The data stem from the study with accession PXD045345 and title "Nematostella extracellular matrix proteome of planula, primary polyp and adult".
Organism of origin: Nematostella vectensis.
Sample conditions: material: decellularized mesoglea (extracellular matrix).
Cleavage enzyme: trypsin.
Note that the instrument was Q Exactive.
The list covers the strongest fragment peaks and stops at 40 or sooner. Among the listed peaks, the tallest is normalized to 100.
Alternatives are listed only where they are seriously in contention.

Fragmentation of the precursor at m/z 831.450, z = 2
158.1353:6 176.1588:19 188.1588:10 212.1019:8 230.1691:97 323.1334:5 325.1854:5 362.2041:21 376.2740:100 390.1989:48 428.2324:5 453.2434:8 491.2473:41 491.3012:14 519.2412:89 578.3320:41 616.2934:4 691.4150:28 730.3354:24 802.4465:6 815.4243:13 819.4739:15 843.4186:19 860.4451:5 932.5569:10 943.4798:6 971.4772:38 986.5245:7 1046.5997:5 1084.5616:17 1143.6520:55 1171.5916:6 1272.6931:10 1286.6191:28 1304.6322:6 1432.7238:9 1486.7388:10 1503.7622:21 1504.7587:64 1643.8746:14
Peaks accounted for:
| m/z | ion |
|---|---|
| 376.2740 | y1 |
| 491.3012 | y2 |
| 578.3320 | y3 |
| 691.4150 | y4 |
| 819.4739 | y5 |
| 932.5569 | y6 |
| 1046.5997 | y7 |
| 1143.6520 | y8 |
| 1272.6931 | y9 |
| 390.1989 | b1 |
| 519.2412 | b2 |
| 616.2934 | b3 |
| 730.3354 | b4 |
| 843.4186 | b5 |
| 971.4772 | b6 |
| 1084.5616 | b7 |
| 1171.5916 | b8 |
| 1286.6191 | b9 |
| 802.4465 | y5-NH3 |
| 362.2041 | a1 |
| 491.2473 | a2 |
| 815.4243 | a5 |
| 943.4798 | a6 |
| 212.1019 | PN internal |
| 325.1854 | PNL internal |
| 453.2434 | PNLQ internal |
| 230.1691 | whole tag |
Putative peptide: (tmt)-C(cam)EPNLQISDK(tmt) (confidence 0.99)
Chemical formula: C65[13C]8H122N16[15N]2O23S
Calculated monoisotopic mass: 1660.8860 Da
Bonds covered: 9 of 9
Protein: Integrin alpha-2 domain-containing protein (NEMVEDRAFT_v1g238305, A7RHH6)
Species: Nematostella vectensis